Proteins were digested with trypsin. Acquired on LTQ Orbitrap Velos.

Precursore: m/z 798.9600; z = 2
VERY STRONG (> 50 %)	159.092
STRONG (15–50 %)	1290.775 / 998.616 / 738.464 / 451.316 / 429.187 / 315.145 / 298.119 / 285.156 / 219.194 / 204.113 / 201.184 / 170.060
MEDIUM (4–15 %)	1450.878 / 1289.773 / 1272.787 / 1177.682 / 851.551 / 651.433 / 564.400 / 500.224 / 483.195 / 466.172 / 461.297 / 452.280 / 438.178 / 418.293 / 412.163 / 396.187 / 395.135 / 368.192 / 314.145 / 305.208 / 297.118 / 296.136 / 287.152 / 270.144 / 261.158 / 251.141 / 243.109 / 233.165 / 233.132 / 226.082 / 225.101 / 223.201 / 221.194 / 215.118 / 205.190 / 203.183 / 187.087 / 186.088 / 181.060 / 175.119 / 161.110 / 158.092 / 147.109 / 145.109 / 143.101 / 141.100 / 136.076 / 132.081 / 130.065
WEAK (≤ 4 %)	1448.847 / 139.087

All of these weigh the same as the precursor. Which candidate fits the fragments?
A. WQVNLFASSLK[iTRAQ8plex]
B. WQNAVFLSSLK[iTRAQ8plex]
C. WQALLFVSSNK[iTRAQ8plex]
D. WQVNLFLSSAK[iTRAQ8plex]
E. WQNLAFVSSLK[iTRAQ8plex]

Candidate B. Matched b and y ions by option: 5 for A, 9 for B, 2 for C, 2 for D and 6 for E.

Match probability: 99%
Identified fragments:
- 158.09: NA-CO internal
- 159.09: imm. W
- 186.09: NA internal
- 233.17: FL-CO internal
- 243.11: QN internal
- 261.16: FL internal
- 285.16: NAV internal
- 287.15: a2
- 298.12: b2-NH3
- 314.15: QNA internal
- 315.15: b2
- 412.16: b3-NH3
- 429.19: b3
- 451.32: y1
- 483.20: b4-NH3
- 500.22: b4
- 564.40: y2
- 651.43: y3
- 738.46: y4
- 851.55: y5
- 998.62: y6